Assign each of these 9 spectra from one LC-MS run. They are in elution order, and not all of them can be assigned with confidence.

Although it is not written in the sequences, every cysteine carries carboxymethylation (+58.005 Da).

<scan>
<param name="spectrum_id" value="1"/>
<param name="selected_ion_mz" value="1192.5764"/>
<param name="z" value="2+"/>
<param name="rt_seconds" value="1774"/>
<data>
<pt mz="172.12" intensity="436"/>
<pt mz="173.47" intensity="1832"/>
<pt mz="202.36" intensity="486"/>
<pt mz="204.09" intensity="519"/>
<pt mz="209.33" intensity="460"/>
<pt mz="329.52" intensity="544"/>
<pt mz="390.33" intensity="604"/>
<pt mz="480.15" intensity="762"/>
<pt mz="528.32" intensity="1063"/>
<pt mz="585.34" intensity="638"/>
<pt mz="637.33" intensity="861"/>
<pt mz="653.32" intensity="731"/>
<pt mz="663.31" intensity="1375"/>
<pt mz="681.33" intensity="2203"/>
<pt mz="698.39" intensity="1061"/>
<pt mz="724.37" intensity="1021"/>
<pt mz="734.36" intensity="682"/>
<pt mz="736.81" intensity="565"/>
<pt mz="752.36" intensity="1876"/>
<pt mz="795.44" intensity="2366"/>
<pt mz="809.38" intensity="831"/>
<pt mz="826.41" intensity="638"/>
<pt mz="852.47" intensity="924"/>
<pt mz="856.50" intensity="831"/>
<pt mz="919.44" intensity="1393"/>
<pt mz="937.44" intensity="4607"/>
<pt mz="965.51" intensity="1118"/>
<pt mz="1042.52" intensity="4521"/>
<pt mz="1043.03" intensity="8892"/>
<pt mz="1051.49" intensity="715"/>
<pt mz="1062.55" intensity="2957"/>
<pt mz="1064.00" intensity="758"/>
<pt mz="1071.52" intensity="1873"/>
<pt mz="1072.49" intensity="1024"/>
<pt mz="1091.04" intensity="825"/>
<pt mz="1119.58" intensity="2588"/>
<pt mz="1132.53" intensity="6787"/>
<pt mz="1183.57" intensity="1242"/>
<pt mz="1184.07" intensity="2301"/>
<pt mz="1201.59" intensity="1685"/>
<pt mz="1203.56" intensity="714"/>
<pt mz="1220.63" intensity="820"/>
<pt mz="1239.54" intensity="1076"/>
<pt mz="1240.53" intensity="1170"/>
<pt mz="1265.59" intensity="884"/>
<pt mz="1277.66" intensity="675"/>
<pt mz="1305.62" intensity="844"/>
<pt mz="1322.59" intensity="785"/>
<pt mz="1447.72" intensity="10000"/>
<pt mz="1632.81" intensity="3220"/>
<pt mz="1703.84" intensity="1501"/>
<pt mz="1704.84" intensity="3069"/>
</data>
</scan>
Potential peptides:
  GEGGPP(ox)GIAGQP(ox)GGTGPP(ox)GPP(ox)GPQGVK	70%
Peak labels: y5+ 528.32 | y6+ 585.34 | y7+ 698.39 | y8+ 795.44 | y9+ 852.47 | y10+ 965.51 | y11+ 1062.55 | y12+ 1119.58 | y13+ 1220.63 | y14+ 1277.66 | y16+ 1447.72 | y16++ 724.37 | y18+ 1632.81 | y19+ 1703.84 | y23++ 1042.52 | b8+ 681.33 | b9+ 752.36 | b10+ 809.38 | b11+ 937.44 | b15+ 1265.59 | b16+ 1322.59 | y25-NH3++ 1091.04 | b8-H2O+ 663.31 | b9-H2O+ 734.36 | b11-H2O+ 919.44 | prec-H2O++ 1183.57 | prec-NH3++ 1184.07 | y23++ M+1 1043.03 | y19+ M+1 1704.84

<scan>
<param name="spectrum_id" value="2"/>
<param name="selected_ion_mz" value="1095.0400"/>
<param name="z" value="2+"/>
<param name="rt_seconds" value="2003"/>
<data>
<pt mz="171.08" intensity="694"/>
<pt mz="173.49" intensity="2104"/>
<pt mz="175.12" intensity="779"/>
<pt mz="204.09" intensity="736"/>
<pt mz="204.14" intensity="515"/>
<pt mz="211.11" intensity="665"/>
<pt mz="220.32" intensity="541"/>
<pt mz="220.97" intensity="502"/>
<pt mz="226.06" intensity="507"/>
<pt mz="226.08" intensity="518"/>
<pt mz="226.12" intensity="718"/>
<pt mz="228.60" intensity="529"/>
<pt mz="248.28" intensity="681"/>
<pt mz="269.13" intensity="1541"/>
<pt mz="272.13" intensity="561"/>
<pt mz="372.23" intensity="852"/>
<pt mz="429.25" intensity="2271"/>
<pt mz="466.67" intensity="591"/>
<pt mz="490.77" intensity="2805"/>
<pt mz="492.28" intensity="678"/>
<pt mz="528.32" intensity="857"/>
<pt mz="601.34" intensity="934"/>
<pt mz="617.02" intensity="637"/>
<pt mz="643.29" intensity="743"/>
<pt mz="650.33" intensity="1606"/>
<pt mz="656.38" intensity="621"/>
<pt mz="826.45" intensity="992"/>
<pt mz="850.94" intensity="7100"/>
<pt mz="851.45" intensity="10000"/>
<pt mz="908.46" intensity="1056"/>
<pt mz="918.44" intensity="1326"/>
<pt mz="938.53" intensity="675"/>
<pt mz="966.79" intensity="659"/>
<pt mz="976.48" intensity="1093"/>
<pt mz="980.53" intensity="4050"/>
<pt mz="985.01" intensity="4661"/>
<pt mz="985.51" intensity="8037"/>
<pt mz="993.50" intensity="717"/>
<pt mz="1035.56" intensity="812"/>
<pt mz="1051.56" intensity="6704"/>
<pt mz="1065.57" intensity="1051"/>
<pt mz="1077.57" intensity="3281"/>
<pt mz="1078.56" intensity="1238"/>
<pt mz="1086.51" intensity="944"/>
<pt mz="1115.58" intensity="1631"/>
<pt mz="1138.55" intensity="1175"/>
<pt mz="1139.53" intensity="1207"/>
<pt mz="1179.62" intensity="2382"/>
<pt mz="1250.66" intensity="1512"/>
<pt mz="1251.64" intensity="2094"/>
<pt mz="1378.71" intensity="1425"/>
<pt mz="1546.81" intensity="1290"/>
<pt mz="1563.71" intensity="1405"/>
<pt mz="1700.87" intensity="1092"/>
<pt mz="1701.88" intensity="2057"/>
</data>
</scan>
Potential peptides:
  GYPGNPGPAGAAGAP(ox)GPQGAVGPAGK	40%
Peak labels: y2+ 204.14 | y4+ 372.23 | y5+ 429.25 | y6+ 528.32 | y8+ 656.38 | y12+ 1051.56 | y14+ 1179.62 | y15+ 1250.66 | y17+ 1378.71 | y19+ 1546.81 | y21+ 1700.87 | y21++ 850.94 | y24++ 985.01 | b7+ 643.29 | b14+ 1138.55 | internal GPA 226.12 | internal PGN 269.13 | y21++ M+1 851.45 | y24++ M+1 985.51 | y21+ M+1 1701.88

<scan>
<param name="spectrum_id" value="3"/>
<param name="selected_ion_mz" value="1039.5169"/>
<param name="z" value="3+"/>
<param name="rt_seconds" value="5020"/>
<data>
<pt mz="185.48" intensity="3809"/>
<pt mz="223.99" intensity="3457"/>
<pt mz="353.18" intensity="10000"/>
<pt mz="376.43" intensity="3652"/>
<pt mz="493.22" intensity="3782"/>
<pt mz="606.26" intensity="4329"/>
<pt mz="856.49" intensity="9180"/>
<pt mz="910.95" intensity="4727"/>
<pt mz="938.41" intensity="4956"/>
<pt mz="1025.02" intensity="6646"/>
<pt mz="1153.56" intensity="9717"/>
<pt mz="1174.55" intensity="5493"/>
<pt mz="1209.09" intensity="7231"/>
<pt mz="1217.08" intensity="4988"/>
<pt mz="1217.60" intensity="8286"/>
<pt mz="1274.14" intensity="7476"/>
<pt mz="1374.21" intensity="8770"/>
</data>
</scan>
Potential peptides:
  ELQAQLQEQQ(deam)VQVEMDM(ox)SKPDLTAALR	25%
  ELQAQLQEQQ(deam)VQVEM(ox)DMSKPDLTAALR	20%
  ELQAQLQEQ(deam)QVQVEM(ox)DMSKPDLTAALR	5%
Peak labels, assuming the first: y8+ 856.49 | y16++ 910.95 | y18++ 1025.02 | y20++ 1153.56 | y21++ 1217.60 | y22++ 1274.14 | y21-NH3++ 1209.09 | b3-H2O+ 353.18

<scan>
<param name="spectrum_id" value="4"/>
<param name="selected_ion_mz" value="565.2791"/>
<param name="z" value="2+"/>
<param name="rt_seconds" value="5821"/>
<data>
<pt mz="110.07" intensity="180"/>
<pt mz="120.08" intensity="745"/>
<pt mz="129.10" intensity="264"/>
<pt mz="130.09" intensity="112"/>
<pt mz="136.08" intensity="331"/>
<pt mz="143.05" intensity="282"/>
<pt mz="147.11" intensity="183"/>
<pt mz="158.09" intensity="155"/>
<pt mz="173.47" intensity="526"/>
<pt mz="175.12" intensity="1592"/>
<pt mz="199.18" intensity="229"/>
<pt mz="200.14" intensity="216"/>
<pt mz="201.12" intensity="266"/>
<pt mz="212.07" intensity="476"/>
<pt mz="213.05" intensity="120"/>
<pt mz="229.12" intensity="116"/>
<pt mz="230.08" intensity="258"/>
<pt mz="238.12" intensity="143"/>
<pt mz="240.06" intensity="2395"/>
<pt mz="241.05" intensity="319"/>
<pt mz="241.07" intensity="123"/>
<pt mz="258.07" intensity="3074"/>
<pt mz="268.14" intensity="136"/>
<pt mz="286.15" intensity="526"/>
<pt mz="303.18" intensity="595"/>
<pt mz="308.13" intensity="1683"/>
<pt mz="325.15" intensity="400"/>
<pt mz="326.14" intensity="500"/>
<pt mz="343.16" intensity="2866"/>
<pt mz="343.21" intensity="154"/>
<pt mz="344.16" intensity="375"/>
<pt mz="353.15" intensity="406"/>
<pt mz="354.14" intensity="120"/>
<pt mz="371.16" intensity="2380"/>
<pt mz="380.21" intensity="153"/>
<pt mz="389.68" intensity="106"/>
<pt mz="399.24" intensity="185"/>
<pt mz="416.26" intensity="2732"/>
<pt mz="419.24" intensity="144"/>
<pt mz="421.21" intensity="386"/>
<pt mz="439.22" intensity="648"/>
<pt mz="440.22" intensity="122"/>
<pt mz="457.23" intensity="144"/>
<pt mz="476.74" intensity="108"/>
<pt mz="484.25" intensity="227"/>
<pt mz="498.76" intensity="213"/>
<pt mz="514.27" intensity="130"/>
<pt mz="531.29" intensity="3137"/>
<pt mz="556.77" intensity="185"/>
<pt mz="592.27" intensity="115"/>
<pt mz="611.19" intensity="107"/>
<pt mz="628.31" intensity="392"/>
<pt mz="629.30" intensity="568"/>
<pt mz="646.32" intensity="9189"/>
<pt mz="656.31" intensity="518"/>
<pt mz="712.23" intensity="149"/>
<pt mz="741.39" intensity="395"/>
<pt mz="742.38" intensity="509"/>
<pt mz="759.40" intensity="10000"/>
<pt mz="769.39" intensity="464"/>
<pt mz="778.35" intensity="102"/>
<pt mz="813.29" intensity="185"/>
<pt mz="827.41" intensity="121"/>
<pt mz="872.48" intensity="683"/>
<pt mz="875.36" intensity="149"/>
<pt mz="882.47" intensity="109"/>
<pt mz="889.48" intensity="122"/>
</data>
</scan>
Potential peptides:
  (fo)-DNLLDDLQR	80%
Peak labels: y1+ 175.12 | y2+ 303.18 | y3+ 416.26 | y4+ 531.29 | y5+ 646.32 | y6+ 759.40 | y6++ 380.21 | y7+ 872.48 | b2+ 258.07 | b3+ 371.16 | b4+ 484.25 | y1-NH3+ 158.09 | y2-NH3+ 286.15 | y3-NH3+ 399.24 | y4-NH3+ 514.27 | y5-H2O+ 628.31 | y5-NH3+ 629.30 | y6-H2O+ 741.39 | y6-NH3+ 742.38 | b2-H2O+ 240.06 | b2-NH3+ 241.05 | b3-H2O+ 353.15 | b3-NH3+ 354.14 | a2+ 230.08 | a3+ 343.16 | prec-NH3++ 556.77 | internal LD-CO 201.12 | internal LD 229.12 | internal LLDD 457.23

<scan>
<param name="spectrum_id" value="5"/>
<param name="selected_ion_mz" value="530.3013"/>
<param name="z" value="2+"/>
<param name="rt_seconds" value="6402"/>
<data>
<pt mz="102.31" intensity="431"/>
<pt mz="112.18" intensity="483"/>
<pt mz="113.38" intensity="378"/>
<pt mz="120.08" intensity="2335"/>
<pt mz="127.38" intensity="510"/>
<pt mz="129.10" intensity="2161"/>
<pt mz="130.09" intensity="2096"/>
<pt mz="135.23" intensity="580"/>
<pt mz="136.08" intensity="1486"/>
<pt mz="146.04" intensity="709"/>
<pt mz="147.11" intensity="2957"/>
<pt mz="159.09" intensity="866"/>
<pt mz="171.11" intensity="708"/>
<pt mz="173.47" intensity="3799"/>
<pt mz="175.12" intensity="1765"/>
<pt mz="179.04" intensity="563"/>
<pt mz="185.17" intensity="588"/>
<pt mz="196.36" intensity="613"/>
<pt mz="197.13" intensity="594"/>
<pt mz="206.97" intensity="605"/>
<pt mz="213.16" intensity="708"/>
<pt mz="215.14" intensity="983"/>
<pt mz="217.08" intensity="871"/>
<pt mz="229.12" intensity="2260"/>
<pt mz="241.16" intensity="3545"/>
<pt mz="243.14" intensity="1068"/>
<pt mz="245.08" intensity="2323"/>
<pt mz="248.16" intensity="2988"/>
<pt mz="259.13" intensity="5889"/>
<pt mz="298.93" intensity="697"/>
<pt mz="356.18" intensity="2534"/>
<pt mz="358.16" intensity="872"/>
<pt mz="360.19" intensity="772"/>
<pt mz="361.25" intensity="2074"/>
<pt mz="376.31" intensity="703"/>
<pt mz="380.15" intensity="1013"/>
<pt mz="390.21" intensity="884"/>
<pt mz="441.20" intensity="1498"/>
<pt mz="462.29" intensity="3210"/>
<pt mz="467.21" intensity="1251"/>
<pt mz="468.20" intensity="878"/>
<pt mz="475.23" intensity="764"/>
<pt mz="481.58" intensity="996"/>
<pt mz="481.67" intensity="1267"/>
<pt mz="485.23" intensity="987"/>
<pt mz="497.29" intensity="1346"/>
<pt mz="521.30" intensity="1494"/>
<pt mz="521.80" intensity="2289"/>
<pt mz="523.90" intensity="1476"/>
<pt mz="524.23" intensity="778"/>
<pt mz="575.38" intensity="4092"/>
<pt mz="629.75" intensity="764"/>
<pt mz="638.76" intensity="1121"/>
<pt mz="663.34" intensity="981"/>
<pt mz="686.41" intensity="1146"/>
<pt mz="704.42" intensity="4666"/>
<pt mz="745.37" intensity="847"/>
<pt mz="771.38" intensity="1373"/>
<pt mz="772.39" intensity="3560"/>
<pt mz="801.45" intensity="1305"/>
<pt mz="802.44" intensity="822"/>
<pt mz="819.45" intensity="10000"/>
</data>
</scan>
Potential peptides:
  (fo)-VLDELTLTK	80%
Peak labels: y1+ 147.11 | y2+ 248.16 | y3+ 361.25 | y4+ 462.29 | y5+ 575.38 | y6+ 704.42 | y7+ 819.45 | b2+ 241.16 | b3+ 356.18 | b4+ 485.23 | y1-H2O+ 129.10 | y1-NH3+ 130.09 | y6-H2O+ 686.41 | b4-H2O+ 467.21 | a2+ 213.16 | prec-H2O++ 521.30 | internal LT-H2O 197.13 | internal LT 215.14 | internal DE-CO 217.08 | internal LD 229.12 | internal EL 243.14 | internal DE 245.08 | internal LDE 358.16

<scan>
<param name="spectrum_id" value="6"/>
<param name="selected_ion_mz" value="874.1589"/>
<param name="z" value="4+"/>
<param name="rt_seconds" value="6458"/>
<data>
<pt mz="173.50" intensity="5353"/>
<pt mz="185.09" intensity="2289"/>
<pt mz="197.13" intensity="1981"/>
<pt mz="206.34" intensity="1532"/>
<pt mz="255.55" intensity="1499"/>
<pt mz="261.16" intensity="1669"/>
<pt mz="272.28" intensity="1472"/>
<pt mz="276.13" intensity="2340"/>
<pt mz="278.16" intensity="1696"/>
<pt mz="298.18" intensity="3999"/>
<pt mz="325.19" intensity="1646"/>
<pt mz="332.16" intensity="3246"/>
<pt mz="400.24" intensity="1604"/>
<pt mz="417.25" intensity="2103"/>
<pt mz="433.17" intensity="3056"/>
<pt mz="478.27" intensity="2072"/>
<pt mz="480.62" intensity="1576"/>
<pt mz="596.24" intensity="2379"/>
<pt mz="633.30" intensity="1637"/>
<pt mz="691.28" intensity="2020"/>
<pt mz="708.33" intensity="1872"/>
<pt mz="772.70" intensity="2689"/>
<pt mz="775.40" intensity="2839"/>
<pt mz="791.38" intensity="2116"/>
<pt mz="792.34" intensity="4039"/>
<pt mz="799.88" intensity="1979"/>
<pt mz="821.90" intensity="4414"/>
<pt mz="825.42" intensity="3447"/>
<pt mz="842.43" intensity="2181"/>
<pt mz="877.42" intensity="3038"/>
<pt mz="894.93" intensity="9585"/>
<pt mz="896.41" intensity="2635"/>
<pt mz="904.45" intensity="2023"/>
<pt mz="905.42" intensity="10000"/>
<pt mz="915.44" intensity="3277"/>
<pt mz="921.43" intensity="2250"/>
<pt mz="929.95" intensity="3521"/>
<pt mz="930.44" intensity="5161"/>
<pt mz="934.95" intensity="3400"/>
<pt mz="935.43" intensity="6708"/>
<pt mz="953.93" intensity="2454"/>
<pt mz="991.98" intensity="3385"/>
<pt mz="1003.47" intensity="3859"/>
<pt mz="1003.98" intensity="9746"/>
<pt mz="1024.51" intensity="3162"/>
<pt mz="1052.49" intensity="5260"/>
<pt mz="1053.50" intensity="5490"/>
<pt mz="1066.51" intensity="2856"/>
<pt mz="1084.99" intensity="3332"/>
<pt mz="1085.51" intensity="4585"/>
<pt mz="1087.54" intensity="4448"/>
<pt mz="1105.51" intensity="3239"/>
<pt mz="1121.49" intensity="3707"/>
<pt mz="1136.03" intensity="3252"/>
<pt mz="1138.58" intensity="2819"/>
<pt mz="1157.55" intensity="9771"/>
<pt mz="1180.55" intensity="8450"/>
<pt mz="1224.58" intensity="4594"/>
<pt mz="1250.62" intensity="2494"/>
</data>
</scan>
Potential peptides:
  FRCPETLFQPSFIGMESAGIHETTYN(deam)SIMK	80%
Peak labels: y2+ 278.16 | y4+ 478.27 | y10+ 1224.58 | y17++ 935.43 | y18++ 991.98 | y21++ 1157.55 | b5+ 691.28 | b6+ 792.34 | b7+ 905.42 | b8+ 1052.49 | b9+ 1180.55 | internal PSF 332.16 | b8+ M+1 1053.50

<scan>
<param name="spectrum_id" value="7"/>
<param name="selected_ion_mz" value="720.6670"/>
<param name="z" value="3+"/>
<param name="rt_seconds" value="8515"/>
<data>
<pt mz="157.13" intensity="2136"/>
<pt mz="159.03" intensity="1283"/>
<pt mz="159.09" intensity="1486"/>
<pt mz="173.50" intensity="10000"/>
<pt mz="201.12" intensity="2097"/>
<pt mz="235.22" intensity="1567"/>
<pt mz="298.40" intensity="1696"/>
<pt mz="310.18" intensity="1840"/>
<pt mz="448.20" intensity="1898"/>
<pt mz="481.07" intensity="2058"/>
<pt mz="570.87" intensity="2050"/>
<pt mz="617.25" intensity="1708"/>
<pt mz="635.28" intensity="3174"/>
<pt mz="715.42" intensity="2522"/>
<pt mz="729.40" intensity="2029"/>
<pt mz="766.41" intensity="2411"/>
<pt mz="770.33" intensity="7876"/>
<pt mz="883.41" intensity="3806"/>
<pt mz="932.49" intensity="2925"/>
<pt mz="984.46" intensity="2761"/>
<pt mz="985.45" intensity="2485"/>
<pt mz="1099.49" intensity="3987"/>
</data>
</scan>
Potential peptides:
  TAFDEAIAELDTLSEES(fo)YK	20%
  TAFDEAIAELDTLS(fo)EESYK	20%
Peak labels, assuming the first: y2+ 310.18 | y6+ 770.33 | y7+ 883.41 | y8+ 984.46 | y9+ 1099.49 | b6+ 635.28 | y17-H2O++ 985.45 | b6-H2O+ 617.25

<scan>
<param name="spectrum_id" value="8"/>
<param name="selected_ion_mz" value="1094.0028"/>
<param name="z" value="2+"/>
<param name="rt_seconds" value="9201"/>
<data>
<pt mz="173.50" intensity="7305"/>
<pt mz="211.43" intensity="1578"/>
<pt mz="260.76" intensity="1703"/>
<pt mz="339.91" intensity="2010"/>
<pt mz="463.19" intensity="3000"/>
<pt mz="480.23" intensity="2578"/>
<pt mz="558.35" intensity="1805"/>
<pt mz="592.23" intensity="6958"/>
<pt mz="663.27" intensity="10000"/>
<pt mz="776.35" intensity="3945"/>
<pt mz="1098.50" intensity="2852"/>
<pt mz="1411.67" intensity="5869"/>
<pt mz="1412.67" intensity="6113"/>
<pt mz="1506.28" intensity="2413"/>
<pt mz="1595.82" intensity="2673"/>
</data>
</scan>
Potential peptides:
  (fo)-TAFDEAIAELDTLNEESYK	40%
Peak labels: y9+ 1098.50 | y12+ 1411.67 | b4+ 463.19 | b5+ 592.23 | b6+ 663.27 | b7+ 776.35 | y12+ M+1 1412.67

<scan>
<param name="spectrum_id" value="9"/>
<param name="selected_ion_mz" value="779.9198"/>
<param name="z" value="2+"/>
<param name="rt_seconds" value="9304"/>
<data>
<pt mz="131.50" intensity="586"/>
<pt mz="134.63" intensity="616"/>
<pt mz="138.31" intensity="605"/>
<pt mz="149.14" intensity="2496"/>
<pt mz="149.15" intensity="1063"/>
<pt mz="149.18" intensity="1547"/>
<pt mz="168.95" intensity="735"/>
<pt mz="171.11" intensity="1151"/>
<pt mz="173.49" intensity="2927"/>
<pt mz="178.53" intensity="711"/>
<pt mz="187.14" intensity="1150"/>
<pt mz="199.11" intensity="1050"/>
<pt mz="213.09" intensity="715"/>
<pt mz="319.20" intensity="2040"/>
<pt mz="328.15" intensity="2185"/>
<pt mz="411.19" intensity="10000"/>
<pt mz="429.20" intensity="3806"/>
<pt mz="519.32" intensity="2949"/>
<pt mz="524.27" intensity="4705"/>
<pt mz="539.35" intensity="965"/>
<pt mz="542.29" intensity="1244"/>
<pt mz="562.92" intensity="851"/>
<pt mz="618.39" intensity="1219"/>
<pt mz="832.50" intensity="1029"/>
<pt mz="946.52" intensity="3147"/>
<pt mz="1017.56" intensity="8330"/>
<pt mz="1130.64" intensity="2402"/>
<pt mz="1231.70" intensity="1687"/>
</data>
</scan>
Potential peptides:
  (fo)-GLETIANDVVSLATK	90%
Peak labels: y3+ 319.20 | y5+ 519.32 | y6+ 618.39 | y8+ 832.50 | y9+ 946.52 | y10+ 1017.56 | y11+ 1130.64 | y12+ 1231.70 | b2+ 199.11 | b3+ 328.15 | b4+ 429.20 | b5+ 542.29 | b4-H2O+ 411.19 | b5-H2O+ 524.27 | a2+ 171.11

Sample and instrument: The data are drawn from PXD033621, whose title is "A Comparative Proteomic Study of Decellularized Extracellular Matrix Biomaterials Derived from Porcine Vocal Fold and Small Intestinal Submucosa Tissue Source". The sample was sourced from Sus scrofa. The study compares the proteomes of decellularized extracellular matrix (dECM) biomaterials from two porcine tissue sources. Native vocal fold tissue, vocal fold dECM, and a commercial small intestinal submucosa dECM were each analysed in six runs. Protease: trypsin. The mass spectrometer used for acquisition was Orbitrap Fusion.